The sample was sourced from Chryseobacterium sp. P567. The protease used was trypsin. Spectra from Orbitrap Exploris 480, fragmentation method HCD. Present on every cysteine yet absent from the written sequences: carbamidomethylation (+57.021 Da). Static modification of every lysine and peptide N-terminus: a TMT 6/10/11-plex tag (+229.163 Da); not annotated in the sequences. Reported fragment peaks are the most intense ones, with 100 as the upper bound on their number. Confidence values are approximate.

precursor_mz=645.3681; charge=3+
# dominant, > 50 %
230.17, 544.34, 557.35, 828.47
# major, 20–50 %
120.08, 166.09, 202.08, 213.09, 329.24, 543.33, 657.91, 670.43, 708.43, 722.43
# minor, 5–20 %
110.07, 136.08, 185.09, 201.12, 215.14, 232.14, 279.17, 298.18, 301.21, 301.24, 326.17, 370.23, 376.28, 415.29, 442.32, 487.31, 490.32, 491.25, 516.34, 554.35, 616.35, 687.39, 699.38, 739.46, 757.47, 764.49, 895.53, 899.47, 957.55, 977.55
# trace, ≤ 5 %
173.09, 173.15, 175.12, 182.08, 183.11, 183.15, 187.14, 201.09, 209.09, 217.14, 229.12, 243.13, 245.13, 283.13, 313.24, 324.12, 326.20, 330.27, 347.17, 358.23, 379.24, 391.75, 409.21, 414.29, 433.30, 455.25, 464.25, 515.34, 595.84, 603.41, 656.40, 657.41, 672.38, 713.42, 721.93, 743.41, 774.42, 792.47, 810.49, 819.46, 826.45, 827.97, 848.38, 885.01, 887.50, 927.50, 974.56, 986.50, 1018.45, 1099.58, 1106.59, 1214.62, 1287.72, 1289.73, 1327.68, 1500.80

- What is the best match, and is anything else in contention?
  VIDLSAEKEPDIF (0.99)

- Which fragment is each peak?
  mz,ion
828.47,b(11)^2
557.35,b(3)
230.17,whole tag
722.43,b(9)^2
120.08,imm F
657.91,b(8)^2
670.43,b(4)
329.24,b(1)
166.09,y(1)
757.47,b(5)
739.46,b(5)-H2O
326.17,internal-PDI
442.32,b(2)
699.38,internal-KEPD
301.24,a(1)
957.55,b(7)
491.25,y(4)
616.35,internal-EKE
279.17,y(2)
687.39,internal-AEKE
977.55,y(6)
819.46,b(11)-H2O^2
713.42,b(9)-H2O^2
810.49,b(6)-H2O
885.01,b(12)^2
1106.59,y(7)

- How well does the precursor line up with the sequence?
  +0.6 ppm, based on a calculated m/z of 645.3677.

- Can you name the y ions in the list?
  y1, y2, y4, y6 and y7.